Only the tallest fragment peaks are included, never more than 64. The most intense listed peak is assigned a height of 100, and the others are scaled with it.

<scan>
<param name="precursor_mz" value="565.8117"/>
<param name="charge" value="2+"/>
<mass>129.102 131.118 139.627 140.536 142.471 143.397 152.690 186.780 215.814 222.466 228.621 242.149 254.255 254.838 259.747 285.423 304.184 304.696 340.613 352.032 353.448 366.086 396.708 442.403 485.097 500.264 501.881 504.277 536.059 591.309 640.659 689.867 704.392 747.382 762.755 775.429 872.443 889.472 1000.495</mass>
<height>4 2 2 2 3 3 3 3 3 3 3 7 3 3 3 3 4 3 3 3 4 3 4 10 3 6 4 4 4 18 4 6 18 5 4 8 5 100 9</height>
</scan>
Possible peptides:
  LQNALSSLER (99%)
Elemental formula: C47H83N15O17; Monoisotopic mass: 1129.6091 Da; Precursor error: -0.3 ppm; Matched intensity: 61%; Bond coverage: 5 of 9; Neutral mass: 1129.609 Da
Peaks accounted for: 504.277 (y4) | 591.309 (y5) | 704.392 (y6) | 775.429 (y7) | 889.472 (y8) | 242.149 (b2) | 872.443 (y8-NH3) | 1000.495 (y9-NH3) | 500.264 (y9-H2O²⁺)

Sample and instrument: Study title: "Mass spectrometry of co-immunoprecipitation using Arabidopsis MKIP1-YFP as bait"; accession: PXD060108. Species of origin: Arabidopsis thaliana. Conditions of this sample: strain: Col-0; extract: anti-YFP co-immunoprecipitate. Proteolysis was carried out with trypsin. Recorded on Q Exactive. Note that fragments of known charge are reported as if singly charged.